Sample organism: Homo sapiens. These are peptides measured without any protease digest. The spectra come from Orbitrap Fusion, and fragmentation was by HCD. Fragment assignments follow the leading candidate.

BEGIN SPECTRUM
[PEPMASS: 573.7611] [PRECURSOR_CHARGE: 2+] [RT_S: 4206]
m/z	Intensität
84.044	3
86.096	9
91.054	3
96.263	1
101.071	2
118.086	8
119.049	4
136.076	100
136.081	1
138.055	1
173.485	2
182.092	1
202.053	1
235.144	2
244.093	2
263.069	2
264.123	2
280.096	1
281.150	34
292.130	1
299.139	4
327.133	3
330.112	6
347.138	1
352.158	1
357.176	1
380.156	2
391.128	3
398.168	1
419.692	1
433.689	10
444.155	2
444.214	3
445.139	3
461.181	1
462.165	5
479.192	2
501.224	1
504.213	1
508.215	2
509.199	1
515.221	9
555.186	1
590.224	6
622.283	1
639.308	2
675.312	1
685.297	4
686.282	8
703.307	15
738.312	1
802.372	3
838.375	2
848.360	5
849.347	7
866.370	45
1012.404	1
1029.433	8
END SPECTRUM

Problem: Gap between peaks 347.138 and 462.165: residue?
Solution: gap=115.027; residue=aspartate (D); residue mass=115.027

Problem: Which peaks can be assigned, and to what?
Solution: y1 +V (118.09), y2 +Y (281.15), y3 +Y (444.21), b3 +QAM[+15.9949] (347.14), b4 +D (462.17), b5 +Q (590.22), b6 +L (703.31), b7 +Y (866.37), b8 +Y (1029.43), b2-H2O (182.09), b3-NH3 (330.11), b4-CH4SO (398.17), b4-H2O (444.16), b4-NH3 (445.14), b6-CH4SO (639.31), b6-H2O (685.30), b6-NH3 (686.28), b7-CH4SO (802.37), b7-H2O (848.36), b7-NH3 (849.35), b8-NH3 (1012.40), a1 (101.07), a6 (675.31), a7 (838.38), int. DQ (244.09), int. M[+15.9949]D (263.07), int. YY-CO (299.14), int. YY (327.13), int. DQL (357.18), int. M[+15.9949]DQ (391.13), int. M[+15.9949]DQL (504.21), imm. Q-NH3 (84.04), imm. L/I (86.10), imm. Y (136.08)

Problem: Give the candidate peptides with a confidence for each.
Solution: QAM[+15.9949]DQLYYV 99%